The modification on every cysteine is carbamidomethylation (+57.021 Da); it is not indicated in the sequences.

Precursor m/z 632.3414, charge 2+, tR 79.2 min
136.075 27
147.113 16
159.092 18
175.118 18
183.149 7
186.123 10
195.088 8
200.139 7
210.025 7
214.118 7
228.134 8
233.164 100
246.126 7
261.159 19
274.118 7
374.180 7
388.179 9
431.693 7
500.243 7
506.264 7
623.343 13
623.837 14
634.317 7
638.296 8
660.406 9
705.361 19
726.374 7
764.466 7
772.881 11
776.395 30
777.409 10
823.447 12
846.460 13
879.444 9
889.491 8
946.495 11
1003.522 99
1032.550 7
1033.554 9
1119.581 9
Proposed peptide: FIGGLAAQEVMK 99%
Modified residues: none | Monoisotopic mass: 1262.6693 Da | Precursor error: -0.8 ppm | Share of listed intensity explained: 57% | Bond coverage: 8 of 11 | From protein: Ubiquitin-like modifier-activating enzyme 1 (Uba1, G3IBG3) | Protein positions: 400-411 | Protein's organism: Cricetulus griseus | Measured neutral mass: 1262.668 Da
Marked peaks:
136.075 27 ?
147.113 16 y_1
159.092 18 ?
175.118 18 ?
183.149 7 ?
186.123 10 ?
195.088 8 ?
200.139 7 ?
210.025 7 ?
214.118 7 ?
228.134 8 IGG internal
233.164 100 a_2
246.126 7 ?
261.159 19 b_2
274.118 7 ?
374.180 7 ?
388.179 9 ?
431.693 7 ?
500.243 7 ?
506.264 7 y_4
623.343 13 p-H2O^2+
623.837 14 p-NH3^2+
634.317 7 y_5
638.296 8 ?
660.406 9 ?
705.361 19 y_6
726.374 7 ?
764.466 7 ?
772.881 11 ?
776.395 30 y_7
777.409 10 ?
823.447 12 ?
846.460 13 ?
879.444 9 ?
889.491 8 y_8
946.495 11 y_9
1003.522 99 y_10
1032.550 7 ?
1033.554 9 ?
1119.581 9 ?

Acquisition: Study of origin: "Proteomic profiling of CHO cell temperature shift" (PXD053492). Source organism: Cricetulus griseus. Enzymatic digestion was performed using trypsin. The measurements used Orbitrap Eclipse as the mass spectrometer and HCD for fragmentation.